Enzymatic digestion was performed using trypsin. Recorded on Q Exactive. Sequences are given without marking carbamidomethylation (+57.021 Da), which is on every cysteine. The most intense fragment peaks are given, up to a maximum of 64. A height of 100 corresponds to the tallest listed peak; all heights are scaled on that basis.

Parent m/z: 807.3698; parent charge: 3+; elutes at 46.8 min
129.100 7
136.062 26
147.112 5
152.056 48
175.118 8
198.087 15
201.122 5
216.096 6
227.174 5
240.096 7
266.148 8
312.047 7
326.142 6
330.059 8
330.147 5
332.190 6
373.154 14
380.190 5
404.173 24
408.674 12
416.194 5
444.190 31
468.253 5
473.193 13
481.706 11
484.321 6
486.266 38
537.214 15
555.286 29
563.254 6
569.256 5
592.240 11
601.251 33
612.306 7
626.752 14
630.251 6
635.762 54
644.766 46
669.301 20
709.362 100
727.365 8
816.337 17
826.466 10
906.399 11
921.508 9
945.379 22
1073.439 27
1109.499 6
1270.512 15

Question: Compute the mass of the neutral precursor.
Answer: 2419.088 Da. Working: subtract the proton mass 1.00728 from the m/z, then multiply by 3.

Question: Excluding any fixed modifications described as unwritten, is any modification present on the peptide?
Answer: Yes, this peptide carries oxidation on M4, oxidation on M8 and phosphorylation on S18.

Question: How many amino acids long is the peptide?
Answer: 23 residues long.

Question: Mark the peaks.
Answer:
147.112,y_1
332.190,y_3
486.266,y_5
404.173,y_8++
906.399,y_9
373.154,b_4
444.190,b_5
669.301,b_7
816.337,b_8
945.379,b_9
1073.439,b_10
555.286,y_6-H3PO4
612.306,y_7-H3PO4
709.362,y_8-H3PO4
921.508,y_10-H3PO4
380.190,b_5-CH4SO
1270.512,b_12-H2O
416.194,a_5
198.087,int QS-H2O
201.122,int SL
216.096,int QS
227.174,int LL
630.251,int PQM[Oxidation]EQ

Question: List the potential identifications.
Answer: APGM[Oxidation]APQM[Oxidation]EQQSLLVPGS[Phospho]PGGQK (prob. 0.98)

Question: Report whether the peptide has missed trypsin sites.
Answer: None present.

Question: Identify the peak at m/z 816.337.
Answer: The m/z 816.337 peak is b_8, meaning the first 8 residues (APGMAPQM), charge 1+.

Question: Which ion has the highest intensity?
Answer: m/z 709.362: y_8-H3PO4, the last 8 residues (PGSPGGQK), charge 1+ after loss of phosphoric acid.

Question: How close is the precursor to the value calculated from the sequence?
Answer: Referenced to the computed m/z of 807.3710, the error is -1.5 ppm.